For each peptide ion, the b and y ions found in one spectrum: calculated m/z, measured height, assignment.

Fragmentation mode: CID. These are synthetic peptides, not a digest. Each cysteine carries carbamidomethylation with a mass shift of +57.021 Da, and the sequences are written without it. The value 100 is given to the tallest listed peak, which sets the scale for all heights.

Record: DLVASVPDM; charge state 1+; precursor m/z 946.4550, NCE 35
328.187|8.16(b3)  362.138|12.24(y3)  399.224|10.21(b4)  461.206|34.69(y4)  486.256|8.16(b5)  548.238|4.08(y5)  585.324|100.00(b6)  619.276|6.12(y6)
682.377|10.21(b7)  718.344|2.04(y7)

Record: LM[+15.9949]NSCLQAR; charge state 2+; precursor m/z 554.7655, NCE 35
175.119|3.00(y1)  244.153|8.00(y4^2+)  246.156|12.00(y2)  261.127|14.00(b2)  374.215|17.00(y3)  375.170|7.00(b3)  424.706|2.00(y7^2+)  462.202|8.00(b4)
487.299|11.00(y4)  498.223|15.00(y8^2+)  622.232|4.00(b5)  647.329|18.99(y5)  734.361|17.00(y6)  735.316|10.00(b6)  848.404|100.00(y7)  863.375|7.00(b7)
934.412|4.00(b8)  995.440|1.00(y8)

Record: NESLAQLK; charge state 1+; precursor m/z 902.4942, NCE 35
260.197|4.00(y2)  331.125|9.00(b3)  388.255|20.00(y3)  444.209|12.00(b4)  459.293|47.00(y4)  515.246|25.00(b5)  572.377|21.00(y5)  643.305|34.01(b6)
659.409|100.00(y6)  756.389|60.99(b7)  788.451|18.99(y7)

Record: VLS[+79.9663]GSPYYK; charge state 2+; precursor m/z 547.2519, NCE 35
213.160|9.00(b2)  310.176|2.00(y2)  380.158|4.00(b3)  473.239|1.00(y3)  497.718|100.00(y8^2+)  524.212|4.00(b5)  570.292|9.00(y4)  657.324|2.00(y5)
714.346|7.00(y6)  784.328|4.00(b7)  881.344|27.00(y7)  994.428|1.00(y8)

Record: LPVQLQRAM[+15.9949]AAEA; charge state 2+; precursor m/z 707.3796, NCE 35
211.144|2.00(b2)  219.098|2.00(y2)  290.135|3.00(y3)  310.213|4.00(b3)  361.172|5.00(y4)  418.261|1.00(b7^2+)  438.271|9.00(b4)  453.780|3.00(b8^2+)
488.748|1.00(y9^2+)  508.207|6.00(y5)  527.297|16.00(b9^2+)  551.355|10.00(b5)  552.777|8.00(y10^2+)  562.816|32.01(b10^2+)  579.244|7.00(y6)  598.334|54.00(b11^2+)
602.311|6.00(y11^2+)  650.838|21.00(y12^2+)  662.856|100.00(b12^2+)  679.414|22.00(b6)  735.345|12.00(y7)  835.515|14.00(b7)  863.404|20.00(y8)  906.552|12.00(b8)
976.488|13.00(y9)  1053.587|14.00(b9)  1104.547|11.00(y10)  1124.625|6.00(b10)  1195.662|10.00(b11)  1203.615|4.00(y11)

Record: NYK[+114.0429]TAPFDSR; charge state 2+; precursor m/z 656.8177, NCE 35
262.151|26.00(y2)  278.114|5.00(b2)  377.178|3.00(y3)  395.198|2.00(b6^2+)  397.196|4.00(y7^2+)  468.732|1.00(b7^2+)  518.265|58.98(y8^2+)  520.251|50.00(b3)
524.246|4.00(y4)  526.246|3.00(b8^2+)  569.762|3.00(b9^2+)  599.796|58.01(y9^2+)  621.299|100.00(y5)  692.336|74.02(y6)  789.389|1.00(b6)  793.384|83.01(y7)
936.457|2.00(b7)  1035.522|22.00(y8)  1051.484|18.99(b8)  1138.516|2.00(b9)

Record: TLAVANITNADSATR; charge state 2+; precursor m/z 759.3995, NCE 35
215.139|1.00(b2)  276.167|3.00(y2)  286.176|10.00(b3)  347.204|3.00(y3)  367.675|2.00(y7^2+)  385.245|7.00(b4)  434.236|13.00(y4)  456.282|7.00(b5)
531.762|2.00(y10^2+)  549.263|17.00(y5)  567.281|5.00(y11^2+)  570.325|4.00(b6)  616.815|8.00(y12^2+)  620.300|15.00(y6)  652.334|24.00(y13^2+)  683.409|25.00(b7)
734.343|24.00(y7)  784.456|6.00(b8)  835.390|100.00(y8)  898.499|4.00(b9)  948.474|20.00(y9)  969.536|9.00(b10)  1062.517|37.01(y10)  1084.563|7.00(b11)
1133.555|45.00(y11)  1171.595|2.00(b12)  1232.623|9.00(y12)  1242.632|2.00(b13)  1303.660|4.00(y13)  1343.680|5.00(b14)

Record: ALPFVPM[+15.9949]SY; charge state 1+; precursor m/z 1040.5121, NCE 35
416.149|1.00(y3)  429.250|1.00(b4)  513.201|100.00(y4)  528.318|10.00(b5)  612.270|6.00(y5)  772.406|2.00(b7)  856.391|77.00(y7)  859.438|8.00(b8)

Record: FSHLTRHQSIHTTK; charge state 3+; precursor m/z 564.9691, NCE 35
235.108|5.00(b2)  248.160|5.00(y2)  349.208|7.50(y3)  372.167|22.51(b3)  440.233|10.00(b7^2+)  476.254|10.00(y8^2+)  485.251|10.00(b4)  486.267|10.00(y4)
504.262|32.51(b8^2+)  547.778|27.50(b9^2+)  554.305|12.50(y9^2+)  586.298|5.00(b5)  599.351|5.00(y5)  604.828|47.50(y10^2+)  661.370|100.00(y11^2+)  672.850|25.00(b11^2+)
686.383|15.00(y6)  723.373|12.50(b12^2+)  729.900|50.00(y12^2+)  742.399|12.50(b6)  773.897|27.50(b13^2+)  814.442|5.00(y7)  879.458|5.00(b7)  951.501|2.50(y8)
1207.633|2.50(b10)

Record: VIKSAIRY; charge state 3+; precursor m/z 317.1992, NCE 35
182.081|2.00(y1)  213.160|5.00(b2)  226.137|2.00(y3^2+)  250.166|2.00(b5^2+)  338.182|7.00(y2)  369.219|49.00(y6^2+)  384.758|3.00(b7^2+)  425.761|100.00(y7^2+)
451.266|6.00(y3)  499.324|1.00(b5)  522.303|1.00(y4)  609.336|5.00(y5)